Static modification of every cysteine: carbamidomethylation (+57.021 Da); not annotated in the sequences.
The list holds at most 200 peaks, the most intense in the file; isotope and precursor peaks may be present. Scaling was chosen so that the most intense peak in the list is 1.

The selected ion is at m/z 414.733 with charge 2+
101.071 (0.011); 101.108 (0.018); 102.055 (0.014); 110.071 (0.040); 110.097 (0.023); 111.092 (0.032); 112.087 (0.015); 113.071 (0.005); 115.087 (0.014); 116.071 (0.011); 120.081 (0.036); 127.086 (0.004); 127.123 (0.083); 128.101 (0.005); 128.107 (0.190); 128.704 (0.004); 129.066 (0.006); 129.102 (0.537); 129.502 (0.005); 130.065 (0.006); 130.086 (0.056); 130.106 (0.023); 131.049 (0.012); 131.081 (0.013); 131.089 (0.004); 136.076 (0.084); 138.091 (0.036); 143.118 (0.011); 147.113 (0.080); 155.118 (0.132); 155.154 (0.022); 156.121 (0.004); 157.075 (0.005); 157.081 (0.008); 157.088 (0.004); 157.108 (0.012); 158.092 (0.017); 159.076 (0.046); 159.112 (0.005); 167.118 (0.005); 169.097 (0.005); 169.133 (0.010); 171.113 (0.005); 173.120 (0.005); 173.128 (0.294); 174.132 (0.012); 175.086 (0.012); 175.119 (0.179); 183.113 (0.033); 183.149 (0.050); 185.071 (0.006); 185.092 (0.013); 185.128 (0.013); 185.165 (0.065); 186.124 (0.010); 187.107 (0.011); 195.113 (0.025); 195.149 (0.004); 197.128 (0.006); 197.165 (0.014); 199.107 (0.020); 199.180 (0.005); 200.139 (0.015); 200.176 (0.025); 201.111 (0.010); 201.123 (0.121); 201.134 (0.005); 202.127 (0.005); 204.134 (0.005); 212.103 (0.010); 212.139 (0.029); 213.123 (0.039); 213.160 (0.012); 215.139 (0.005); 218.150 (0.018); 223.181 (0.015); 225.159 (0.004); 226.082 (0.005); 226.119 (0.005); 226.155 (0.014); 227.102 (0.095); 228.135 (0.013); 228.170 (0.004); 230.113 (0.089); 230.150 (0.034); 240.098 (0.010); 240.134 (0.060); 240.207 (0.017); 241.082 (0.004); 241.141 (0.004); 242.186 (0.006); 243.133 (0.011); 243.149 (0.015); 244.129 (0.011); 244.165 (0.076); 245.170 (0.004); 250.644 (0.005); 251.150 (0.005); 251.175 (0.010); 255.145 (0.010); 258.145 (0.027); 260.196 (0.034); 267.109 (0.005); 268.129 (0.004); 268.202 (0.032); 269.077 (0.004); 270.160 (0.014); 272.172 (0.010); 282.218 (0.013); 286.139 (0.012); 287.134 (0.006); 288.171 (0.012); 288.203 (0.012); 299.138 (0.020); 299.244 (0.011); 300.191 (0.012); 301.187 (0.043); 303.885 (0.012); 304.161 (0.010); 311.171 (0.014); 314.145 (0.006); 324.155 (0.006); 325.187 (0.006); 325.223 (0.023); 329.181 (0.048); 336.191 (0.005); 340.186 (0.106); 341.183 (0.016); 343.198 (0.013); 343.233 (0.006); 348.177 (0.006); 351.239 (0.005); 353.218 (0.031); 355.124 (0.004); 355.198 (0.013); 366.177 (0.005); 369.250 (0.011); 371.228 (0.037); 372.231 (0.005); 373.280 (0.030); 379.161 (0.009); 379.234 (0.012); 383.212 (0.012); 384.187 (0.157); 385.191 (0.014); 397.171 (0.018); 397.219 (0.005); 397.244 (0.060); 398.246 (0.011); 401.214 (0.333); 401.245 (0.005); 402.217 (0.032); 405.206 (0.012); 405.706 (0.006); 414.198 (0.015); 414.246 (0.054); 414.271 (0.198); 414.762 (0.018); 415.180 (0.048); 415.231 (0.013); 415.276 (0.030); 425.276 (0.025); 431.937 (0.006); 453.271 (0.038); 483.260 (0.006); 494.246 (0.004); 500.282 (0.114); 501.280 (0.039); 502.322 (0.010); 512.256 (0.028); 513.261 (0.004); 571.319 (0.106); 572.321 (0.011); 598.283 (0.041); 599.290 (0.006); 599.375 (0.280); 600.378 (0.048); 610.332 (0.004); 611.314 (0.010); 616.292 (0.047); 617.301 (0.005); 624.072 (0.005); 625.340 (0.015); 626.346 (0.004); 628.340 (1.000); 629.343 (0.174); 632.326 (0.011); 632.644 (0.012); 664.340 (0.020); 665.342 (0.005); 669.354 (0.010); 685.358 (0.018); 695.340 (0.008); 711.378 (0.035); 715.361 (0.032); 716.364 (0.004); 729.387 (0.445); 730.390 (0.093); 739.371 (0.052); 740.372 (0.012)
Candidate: VTGAVPER 0.99
Modifications: none | Share of listed intensity explained: 49% | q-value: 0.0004 | Source protein: Kinesin-like protein KIF13A (KIF13A, Q9H1H9) | Residues: 830-837 | Precursor neutral mass: 827.451 Da | Stretches of unproven order: none
Assigned peaks: 628.34: y_6, 729.39: y_7, 401.21: y_3, 173.13: a_2, 175.12: y_1, 629.34: y_6 isotope, 384.19: y_3-NH3, 201.12: b_2, 500.28: y_4, 571.32: y_5, 227.10: internal PE, 730.39: y_7 isotope, 230.11: internal TGA, 240.13: b_3-H2O, 329.18: b_4, 159.08: internal TG, 301.19: a_4, 711.38: y_7-H2O, 230.15: a_3, 183.11: b_2-H2O, 402.22: y_3 isotope, 258.15: b_3, 199.11: internal PE-CO, 158.09: y_1-NH3, 112.09: immonium R-NH3, 102.06: immonium E, 385.19: y_3-NH3 isotope, 311.17: b_4-H2O, 228.14: internal GAV, 131.08: internal TG-CO, 157.11: y_1-H2O, 174.13: a_2 isotope, 143.12: internal AV-CO, 572.32: y_5 isotope, 101.07: internal GA-CO, 304.16: y_2, 169.13: internal VP-CO, 611.31: y_6-NH3, 212.10: internal TGA-H2O, 287.13: y_2-NH3, 483.26: y_4-NH3, 197.13: internal VP, 325.19: internal GAVP, 129.07: internal GA, 250.64: y_4++, 202.13: b_2 isotope, 171.11: internal AV, 610.33: y_6-H2O

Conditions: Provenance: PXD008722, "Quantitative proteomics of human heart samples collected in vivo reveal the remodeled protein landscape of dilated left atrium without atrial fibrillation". The biological material was derived from Homo sapiens. Sample details: material: right atrium biopsy; clinical group: mitral valve regurgitation; fraction: 1. The digestion used trypsin. Acquisition: HCD on Q Exactive.